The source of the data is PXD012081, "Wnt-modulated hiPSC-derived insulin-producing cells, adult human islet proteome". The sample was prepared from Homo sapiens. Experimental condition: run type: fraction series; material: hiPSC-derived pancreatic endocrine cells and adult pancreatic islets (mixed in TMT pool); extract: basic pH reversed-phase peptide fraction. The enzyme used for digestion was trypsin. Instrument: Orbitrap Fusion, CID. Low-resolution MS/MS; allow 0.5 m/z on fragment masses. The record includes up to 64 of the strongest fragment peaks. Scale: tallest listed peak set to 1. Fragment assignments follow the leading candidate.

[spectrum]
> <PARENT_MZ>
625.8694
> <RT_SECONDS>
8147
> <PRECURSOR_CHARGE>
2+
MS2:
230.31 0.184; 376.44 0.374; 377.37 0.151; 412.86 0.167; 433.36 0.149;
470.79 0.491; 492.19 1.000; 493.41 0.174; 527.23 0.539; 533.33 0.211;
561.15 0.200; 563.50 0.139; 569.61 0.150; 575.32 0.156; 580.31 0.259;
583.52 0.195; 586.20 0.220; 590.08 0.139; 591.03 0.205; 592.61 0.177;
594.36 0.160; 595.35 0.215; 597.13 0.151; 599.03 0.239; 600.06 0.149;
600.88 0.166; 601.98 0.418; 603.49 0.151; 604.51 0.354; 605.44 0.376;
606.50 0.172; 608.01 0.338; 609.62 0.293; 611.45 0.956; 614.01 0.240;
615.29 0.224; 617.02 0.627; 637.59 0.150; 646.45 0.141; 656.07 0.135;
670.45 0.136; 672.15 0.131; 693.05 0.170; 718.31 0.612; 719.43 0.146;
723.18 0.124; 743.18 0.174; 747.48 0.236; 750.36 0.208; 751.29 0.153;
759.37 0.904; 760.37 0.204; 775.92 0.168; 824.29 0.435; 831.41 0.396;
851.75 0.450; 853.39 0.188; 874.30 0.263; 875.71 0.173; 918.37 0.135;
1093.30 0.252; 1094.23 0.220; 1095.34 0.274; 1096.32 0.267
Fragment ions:
- y5, 533.33
- y6, 646.45
- y7, 759.37
- y8, 874.30
- b2, 492.19
- b3, 605.44
- b4, 718.31
- b5, 831.41
- b6, 918.37
- parent-H2O^2+, 617.02
- b3 13C, 606.50
- b4 13C, 719.43
- y7 13C, 760.37
First choice: [+229.1629]-FDLLISSAR
Certainty: very strong
Modified residues: a TMT 6/10/11-plex tag on the N-terminus
Molecular formula: C54[13C]4H96N13[15N]O16
Calculated monoisotopic mass: 1249.7233 Da
Precursor mass error: +0.7 ppm
Bond coverage: 6 of 8
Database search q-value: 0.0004
Protein: Glucocorticoid modulatory element-binding protein 1 (GMEB1, Q9Y692)
Position in protein: 183-191
Precursor neutral mass: 1249.724 Da
Order not fixed by the main ion series: S7-R9